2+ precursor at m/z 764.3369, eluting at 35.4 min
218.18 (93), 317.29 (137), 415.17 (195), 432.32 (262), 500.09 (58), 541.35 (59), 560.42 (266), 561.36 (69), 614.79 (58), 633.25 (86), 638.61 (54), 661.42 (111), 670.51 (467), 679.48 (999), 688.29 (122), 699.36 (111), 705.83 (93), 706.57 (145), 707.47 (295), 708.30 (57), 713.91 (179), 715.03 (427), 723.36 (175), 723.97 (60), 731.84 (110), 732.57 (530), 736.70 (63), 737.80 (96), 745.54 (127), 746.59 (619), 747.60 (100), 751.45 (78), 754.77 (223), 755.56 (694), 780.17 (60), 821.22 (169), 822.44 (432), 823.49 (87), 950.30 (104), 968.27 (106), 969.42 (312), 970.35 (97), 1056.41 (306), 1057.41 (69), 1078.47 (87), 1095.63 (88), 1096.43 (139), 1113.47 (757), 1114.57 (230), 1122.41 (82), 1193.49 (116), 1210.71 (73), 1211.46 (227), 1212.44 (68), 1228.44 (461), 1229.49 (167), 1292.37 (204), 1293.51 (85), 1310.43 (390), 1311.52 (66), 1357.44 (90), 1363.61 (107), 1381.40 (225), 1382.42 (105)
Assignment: VAEN(+0.98)GSM(+15.99)DFQDVAK (99%)
Mods: deamidation on N4 and oxidation on M7 | Formula: C63H98N16O26S | Calculated mass: 1526.6559 Da | Explained intensity: 73% | Bonds covered: 13 of 13 | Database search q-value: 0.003 | Measured neutral mass: 1526.659 Da | Order not fixed by the main ion series: none
Assignments:
218.18 93 y2
317.29 137 y3
415.17 195 b4
432.32 262 y4
500.09 58 ?
541.35 59 b6-H2O
560.42 266 y5
561.36 69 y5 13C
614.79 58 y11++
633.25 86 ?
638.61 54 ?
661.42 111 ?
670.51 467 y12-H2O++
679.48 999 y12++
688.29 122 b7-H2O
699.36 111 ?
705.83 93 ?
706.57 145 ?
707.47 295 y6
708.30 57 y6 13C
713.91 179 ?
715.03 427 y13++
723.36 175 ?
723.97 60 ?
731.84 110 ?
732.57 530 ?
736.70 63 ?
737.80 96 ?
745.54 127 ?
746.59 619 ?
747.60 100 ?
751.45 78 ?
754.77 223 ?
755.56 694 precursor-H2O++
780.17 60 ?
821.22 169 b8
822.44 432 y7
823.49 87 y7 13C
950.30 104 b9-H2O
968.27 106 b9
969.42 312 y8
970.35 97 y8 13C
1056.41 306 y9
1057.41 69 y9 13C
1078.47 87 b10-H2O
1095.63 88 ?
1096.43 139 b10
1113.47 757 y10
1114.57 230 y10 13C
1122.41 82 ?
1193.49 116 b11-H2O
1210.71 73 ?
1211.46 227 b11
1212.44 68 b11 13C
1228.44 461 y11
1229.49 167 y11 13C
1292.37 204 b12-H2O
1293.51 85 ?
1310.43 390 b12
1311.52 66 b12 13C
1357.44 90 y12
1363.61 107 b13-H2O
1381.40 225 b13
1382.42 105 b13 13C

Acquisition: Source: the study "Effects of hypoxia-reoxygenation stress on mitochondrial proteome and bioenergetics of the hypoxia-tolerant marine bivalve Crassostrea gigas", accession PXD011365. The analysed material came from Magallana gigas. Digestion was done with trypsin. For these spectra the fragmentation method was CID. Low-resolution MS/MS; allow 0.5 m/z on fragment masses.